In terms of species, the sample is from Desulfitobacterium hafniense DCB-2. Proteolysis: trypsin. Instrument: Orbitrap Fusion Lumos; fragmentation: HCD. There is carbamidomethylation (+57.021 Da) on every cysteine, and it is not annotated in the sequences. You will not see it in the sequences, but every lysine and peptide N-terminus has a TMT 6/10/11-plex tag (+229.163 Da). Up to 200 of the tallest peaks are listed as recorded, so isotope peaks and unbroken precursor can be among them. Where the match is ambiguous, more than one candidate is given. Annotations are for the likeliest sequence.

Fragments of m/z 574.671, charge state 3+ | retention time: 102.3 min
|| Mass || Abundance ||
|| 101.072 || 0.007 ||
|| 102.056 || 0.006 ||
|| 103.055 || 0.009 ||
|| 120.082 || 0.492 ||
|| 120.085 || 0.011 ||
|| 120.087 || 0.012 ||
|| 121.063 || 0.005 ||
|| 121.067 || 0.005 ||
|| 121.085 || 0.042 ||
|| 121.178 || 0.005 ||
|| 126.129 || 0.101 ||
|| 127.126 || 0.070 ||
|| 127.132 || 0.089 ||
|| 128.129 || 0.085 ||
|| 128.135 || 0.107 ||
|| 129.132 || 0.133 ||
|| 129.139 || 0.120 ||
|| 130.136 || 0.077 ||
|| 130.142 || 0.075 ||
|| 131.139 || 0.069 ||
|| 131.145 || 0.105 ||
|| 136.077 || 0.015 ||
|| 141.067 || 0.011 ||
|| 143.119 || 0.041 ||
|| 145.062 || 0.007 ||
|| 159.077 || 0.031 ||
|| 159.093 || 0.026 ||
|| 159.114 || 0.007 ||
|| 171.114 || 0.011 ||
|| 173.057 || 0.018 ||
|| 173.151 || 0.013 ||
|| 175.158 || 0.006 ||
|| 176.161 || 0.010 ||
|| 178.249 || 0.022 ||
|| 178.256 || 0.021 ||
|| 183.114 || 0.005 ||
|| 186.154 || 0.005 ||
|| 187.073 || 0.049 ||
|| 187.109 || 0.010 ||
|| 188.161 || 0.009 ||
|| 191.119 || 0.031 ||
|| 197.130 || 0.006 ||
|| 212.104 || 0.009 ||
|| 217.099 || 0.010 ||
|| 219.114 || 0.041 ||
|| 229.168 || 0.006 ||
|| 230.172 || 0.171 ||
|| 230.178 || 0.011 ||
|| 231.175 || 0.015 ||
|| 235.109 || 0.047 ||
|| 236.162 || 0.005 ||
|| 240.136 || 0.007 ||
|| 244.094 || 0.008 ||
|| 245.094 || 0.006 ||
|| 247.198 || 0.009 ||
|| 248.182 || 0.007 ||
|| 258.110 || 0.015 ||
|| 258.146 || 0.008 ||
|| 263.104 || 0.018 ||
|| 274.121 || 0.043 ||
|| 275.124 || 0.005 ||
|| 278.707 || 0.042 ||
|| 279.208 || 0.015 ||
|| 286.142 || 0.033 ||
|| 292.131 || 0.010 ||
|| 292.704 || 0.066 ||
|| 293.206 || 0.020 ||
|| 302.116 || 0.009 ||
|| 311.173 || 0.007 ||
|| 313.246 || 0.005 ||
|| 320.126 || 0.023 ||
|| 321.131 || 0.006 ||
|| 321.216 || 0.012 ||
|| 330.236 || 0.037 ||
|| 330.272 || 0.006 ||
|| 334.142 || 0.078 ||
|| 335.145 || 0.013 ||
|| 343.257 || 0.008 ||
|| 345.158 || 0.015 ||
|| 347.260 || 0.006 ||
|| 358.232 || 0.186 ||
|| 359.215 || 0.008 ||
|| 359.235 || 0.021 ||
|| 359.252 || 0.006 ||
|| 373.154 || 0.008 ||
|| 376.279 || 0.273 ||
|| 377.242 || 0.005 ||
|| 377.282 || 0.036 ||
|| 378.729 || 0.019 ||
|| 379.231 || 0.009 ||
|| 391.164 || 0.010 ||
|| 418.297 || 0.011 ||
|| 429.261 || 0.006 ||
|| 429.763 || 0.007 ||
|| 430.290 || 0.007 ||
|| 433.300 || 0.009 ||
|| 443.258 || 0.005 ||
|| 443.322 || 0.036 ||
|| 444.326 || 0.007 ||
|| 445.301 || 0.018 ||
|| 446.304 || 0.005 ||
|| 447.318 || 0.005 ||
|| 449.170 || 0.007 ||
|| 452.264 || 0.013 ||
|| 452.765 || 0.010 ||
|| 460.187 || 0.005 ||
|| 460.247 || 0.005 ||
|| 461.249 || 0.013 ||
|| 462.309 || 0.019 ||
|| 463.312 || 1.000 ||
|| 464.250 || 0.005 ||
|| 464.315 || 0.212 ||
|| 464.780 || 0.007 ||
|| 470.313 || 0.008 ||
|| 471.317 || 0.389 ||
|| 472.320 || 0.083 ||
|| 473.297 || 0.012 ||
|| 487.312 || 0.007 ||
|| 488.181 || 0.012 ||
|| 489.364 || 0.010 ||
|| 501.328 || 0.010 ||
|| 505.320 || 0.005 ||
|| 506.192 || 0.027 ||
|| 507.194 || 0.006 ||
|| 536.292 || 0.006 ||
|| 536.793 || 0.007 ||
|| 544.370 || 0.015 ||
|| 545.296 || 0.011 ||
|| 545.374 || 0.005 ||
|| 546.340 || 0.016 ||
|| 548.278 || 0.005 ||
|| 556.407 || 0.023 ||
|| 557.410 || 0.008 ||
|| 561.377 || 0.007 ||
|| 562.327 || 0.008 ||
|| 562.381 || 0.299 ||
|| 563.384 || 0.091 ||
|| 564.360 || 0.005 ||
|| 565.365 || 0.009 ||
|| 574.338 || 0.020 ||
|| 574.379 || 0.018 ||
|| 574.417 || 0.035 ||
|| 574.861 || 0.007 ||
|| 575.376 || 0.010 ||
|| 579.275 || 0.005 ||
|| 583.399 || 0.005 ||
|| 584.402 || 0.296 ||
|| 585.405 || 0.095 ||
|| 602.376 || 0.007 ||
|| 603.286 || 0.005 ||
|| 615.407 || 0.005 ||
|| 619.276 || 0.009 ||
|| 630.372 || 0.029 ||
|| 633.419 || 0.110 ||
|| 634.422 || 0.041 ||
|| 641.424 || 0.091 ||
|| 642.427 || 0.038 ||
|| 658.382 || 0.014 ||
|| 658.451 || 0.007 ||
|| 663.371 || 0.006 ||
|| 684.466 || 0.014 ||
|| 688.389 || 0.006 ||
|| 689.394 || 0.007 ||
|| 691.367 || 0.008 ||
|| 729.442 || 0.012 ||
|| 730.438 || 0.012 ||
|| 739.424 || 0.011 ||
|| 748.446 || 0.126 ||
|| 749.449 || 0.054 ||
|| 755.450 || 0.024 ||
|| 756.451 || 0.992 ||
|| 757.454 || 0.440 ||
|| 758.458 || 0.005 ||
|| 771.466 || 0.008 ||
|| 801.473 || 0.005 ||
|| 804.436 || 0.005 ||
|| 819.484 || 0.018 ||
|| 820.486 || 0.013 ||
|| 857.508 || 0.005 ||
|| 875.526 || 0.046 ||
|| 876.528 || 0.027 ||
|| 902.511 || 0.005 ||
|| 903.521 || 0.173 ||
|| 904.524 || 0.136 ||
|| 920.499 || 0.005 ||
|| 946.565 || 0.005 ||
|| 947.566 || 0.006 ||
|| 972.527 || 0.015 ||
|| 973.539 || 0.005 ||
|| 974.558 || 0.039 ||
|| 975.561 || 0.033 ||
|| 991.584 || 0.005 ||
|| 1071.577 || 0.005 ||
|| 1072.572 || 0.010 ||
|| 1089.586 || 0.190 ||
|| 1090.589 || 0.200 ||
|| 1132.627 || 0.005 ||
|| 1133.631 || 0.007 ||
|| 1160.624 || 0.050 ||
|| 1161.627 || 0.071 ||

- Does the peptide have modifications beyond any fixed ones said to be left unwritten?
  No reportable modification.

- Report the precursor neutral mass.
  1720.991 Da, obtained as 3 × (m/z − 1.00728).

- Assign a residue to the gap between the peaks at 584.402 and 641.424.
  The spacing comes out at 57.022. That corresponds to glycine (G), residue mass 57.021.

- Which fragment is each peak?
  101.072 is imm. Q | 120.082 is imm. F | 126.129 is tag reporter | 127.126 is tag reporter | 127.132 is tag reporter | 128.129 is tag reporter | 128.135 is tag reporter | 129.132 is tag reporter | 129.139 is tag reporter | 130.136 is tag reporter | 130.142 is tag reporter | 131.139 is tag reporter | 131.145 is tag reporter | 143.119 is int IG-CO | 145.062 is int GD-CO | 159.077 is int AD-CO | 159.114 is int VS-CO | 171.114 is int IG | 173.057 is int GD | 187.073 is int AD | 187.109 is int VS | 191.119 is int FA-CO | 219.114 is int FA | 230.172 is cleaved tag | 231.175 is cleaved tag isotope | 235.109 is int DF-CO | 240.136 is int AVS-H2O | 258.110 is int ADA | 258.146 is int AVS | 263.104 is int DF | 286.142 is int IGD | 320.126 is int GDF | 321.131 is int GDF isotope | 330.236 is a1 | 334.142 is int DFA | 335.145 is int DFA isotope | 358.232 is b1 | 359.235 is b1 isotope | 359.252 is y1-NH3 | 376.279 is y1 | 377.282 is y1 isotope | 391.164 is int GDFA | 443.322 is a2 | 444.326 is a2 isotope | 445.301 is y2-H2O | 446.304 is y2-H2O isotope | 449.170 is int DFAD | 463.312 is y2 | 464.315 is y2 isotope | 471.317 is b2 | 472.320 is b2 isotope | 544.370 is y3-H2O | 545.374 is y3-H2O isotope | 556.407 is a3 | 557.410 is a3 isotope | 562.381 is y3 | 563.384 is y3 isotope | 584.402 is b3 | 585.405 is b3 isotope | 615.407 is y4-H2O | 633.419 is y4 | 634.422 is y4 isotope | 641.424 is b4 | 642.427 is b4 isotope | 739.424 is b5-NH3 | 748.446 is y5 | 749.449 is y5 isotope | 756.451 is b5 | 757.454 is b5 isotope | 758.458 is b5 2nd isotope | 801.473 is y6-H2O | 819.484 is y6 | 820.486 is y6 isotope | 875.526 is a6 | 876.528 is a6 isotope | 903.521 is b6 | 904.524 is b6 isotope | 946.565 is a7 | 947.566 is a7 isotope | 974.558 is b7 | 975.561 is b7 isotope | 1071.577 is b8-H2O | 1089.586 is b8 | 1090.589 is b8 isotope | 1132.627 is a9 | 1133.631 is a9 isotope | 1160.624 is b9 | 1161.627 is b9 isotope

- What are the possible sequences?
  QLIGDFADAVSK (99%)

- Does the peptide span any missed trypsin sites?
  It has none.

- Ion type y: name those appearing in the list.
  y1, y2, y3, y4, y5 and y6.